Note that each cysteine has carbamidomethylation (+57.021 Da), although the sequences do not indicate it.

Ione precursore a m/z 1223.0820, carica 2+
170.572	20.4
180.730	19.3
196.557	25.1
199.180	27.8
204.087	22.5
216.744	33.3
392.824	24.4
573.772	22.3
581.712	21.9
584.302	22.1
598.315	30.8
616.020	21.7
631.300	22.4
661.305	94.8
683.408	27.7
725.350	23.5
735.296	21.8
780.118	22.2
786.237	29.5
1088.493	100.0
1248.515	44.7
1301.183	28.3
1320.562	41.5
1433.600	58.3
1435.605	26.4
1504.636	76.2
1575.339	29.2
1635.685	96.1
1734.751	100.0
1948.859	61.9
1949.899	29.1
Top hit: ILGDVGGVVMANACGPCIGQWDR, 90%
Modified residues: only the fixed ones; Chemical formula: C103H165N31O32S3; Mass error: +3.9 ppm; Explained intensity: 49%; Cleavages seen: 7 of 22; Protein: Aconitate hydratase, mitochondrial (ACO2, A0A671U3Z9); Stretches of unproven order: I1-V8, N12-A13, G15-I18, G19-R23
Ion assignments:
mz,ion
661.305,y5
1088.493,y9
1248.515,y10
1433.600,y12
1504.636,y13
1635.685,y14
1734.751,y15
199.180,a2

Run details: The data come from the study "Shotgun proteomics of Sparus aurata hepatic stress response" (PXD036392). The sample is from Sparus aurata. Recorded for this sample: material: liver; trial: net handling; time: 45 days. Proteins were proteolysed with trypsin. MS/MS acquired on Q Exactive.